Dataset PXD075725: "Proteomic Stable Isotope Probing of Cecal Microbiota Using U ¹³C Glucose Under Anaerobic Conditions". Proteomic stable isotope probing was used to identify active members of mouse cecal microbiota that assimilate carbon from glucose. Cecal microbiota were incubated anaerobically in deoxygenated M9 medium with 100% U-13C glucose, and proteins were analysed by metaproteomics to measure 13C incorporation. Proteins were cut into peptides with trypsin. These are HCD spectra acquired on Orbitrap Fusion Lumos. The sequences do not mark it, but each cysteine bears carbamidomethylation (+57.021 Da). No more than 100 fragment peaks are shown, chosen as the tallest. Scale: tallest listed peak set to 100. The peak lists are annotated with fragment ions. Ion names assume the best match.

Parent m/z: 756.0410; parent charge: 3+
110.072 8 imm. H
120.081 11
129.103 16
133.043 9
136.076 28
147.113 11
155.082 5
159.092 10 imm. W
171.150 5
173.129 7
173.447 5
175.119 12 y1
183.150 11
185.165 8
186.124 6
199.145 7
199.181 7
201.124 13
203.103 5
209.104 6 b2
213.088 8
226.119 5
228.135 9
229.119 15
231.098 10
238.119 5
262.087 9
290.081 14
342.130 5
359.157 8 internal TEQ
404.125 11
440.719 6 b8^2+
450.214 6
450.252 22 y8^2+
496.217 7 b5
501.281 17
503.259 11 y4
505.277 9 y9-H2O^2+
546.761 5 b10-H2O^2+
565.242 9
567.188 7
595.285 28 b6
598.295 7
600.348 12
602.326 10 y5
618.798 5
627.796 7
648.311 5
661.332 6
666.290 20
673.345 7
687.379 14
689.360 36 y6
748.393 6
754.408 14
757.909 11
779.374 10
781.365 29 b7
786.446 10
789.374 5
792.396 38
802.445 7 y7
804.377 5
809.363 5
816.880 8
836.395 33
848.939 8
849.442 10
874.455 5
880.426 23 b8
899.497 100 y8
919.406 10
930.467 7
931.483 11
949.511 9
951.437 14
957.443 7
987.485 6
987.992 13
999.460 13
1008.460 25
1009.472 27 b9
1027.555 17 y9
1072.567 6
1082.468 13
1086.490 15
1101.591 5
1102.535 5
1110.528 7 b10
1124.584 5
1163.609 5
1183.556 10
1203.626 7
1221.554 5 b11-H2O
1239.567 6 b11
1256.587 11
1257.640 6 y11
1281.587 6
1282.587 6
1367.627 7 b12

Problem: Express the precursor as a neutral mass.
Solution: The neutral mass is 2265.101 Da, from (m/z − 1.00728) × 3.

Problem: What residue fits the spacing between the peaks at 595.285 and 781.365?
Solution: A residue mass of 186.079, that of tryptophan (W), matches the observed gap of 186.080.

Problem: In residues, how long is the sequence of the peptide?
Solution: 20 residues in total.

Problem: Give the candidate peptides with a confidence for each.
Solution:
  AHSEAVWVETEQPISVEQAR	almost certain, 99%